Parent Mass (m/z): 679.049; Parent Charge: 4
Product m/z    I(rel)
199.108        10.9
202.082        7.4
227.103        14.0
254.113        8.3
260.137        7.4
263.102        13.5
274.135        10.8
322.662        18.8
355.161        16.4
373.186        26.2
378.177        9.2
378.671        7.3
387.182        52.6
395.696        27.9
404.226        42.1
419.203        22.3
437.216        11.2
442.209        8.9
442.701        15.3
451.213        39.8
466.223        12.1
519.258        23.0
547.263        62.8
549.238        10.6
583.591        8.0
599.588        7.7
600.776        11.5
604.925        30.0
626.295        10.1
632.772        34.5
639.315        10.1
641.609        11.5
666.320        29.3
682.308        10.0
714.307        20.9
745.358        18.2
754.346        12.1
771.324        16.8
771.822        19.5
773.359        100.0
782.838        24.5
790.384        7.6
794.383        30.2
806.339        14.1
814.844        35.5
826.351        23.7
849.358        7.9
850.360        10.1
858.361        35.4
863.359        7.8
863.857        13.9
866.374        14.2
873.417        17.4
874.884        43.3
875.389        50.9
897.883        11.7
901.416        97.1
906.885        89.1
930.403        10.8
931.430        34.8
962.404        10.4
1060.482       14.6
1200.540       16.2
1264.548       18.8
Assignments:
| m/z | ion |
|---|---|
| 199.108 | internal PE-CO |
| 202.082 | internal SN |
| 227.103 | internal PE |
| 263.102 | b(2) |
| 274.135 | b(4)++ |
| 322.662 | b(5)++ |
| 355.161 | internal QPE |
| 378.177 | b(6)-H2O++ |
| 378.671 | b(6)-NH3++ |
| 387.182 | b(6)++ |
| 404.226 | y(3) |
| 419.203 | b(3) |
| 442.209 | b(7)-H2O++ |
| 442.701 | b(7)-NH3++ |
| 451.213 | b(7)++ |
| 466.223 | y(7)++ |
| 519.258 | y(4) |
| 547.263 | b(4) |
| 600.776 | y(10)-CH4SO++ |
| 604.925 | y(15)+++ |
| 632.772 | y(10)++ |
| 666.320 | y(5) |
| 682.308 | y(11)-CH4SO++ |
| 714.307 | y(11)++ |
| 771.324 | y(12)++ |
| 771.822 | y(12)++ M+1 |
| 773.359 | b(6) |
| 782.838 | y(13)-CH4SO++ |
| 794.383 | y(6) |
| 806.339 | y(13)-NH3++ |
| 814.844 | y(13)++ |
| 849.358 | y(14)-H2O++ |
| 858.361 | y(14)++ |
| 873.417 | a(7) |
| 874.884 | y(15)-CH4SO++ |
| 875.389 | y(15)-CH4SO++ M+1 |
| 897.883 | y(15)-H2O++ |
| 901.416 | b(7) |
| 906.885 | y(15)++ |
| 931.430 | y(7) |
| 962.404 | y(16)-NH3++ |
| 1060.482 | y(8) |
| 1200.540 | y(10)-CH4SO |
| 1264.548 | y(10) |
First choice: FDRQPEQPSSNYGM(ox)EHQFDTQR (secure)
Mods: oxidation on M14
Chemical formula: C114H165N35O41S
Calculated mass: 2712.1623 Da
Backbone bonds with an ion: 17 of 21
Protein: Uncharacterized protein (RvY_01002-1, A0A1D1UES0)
Organism: Ramazzottius varieornatus
Order taken from the database: F1-D2, G13-M14, T20-R22

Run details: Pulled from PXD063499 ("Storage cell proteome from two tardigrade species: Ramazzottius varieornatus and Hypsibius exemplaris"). Organisms in this study: Ramazzottius varieornatus and Hypsibius exemplaris. Sample details: material: storage cells; treatment: starved 48 h. enzyme=trypsin. The instrument in this experiment was Orbitrap Exploris 480; ions were fragmented by HCD.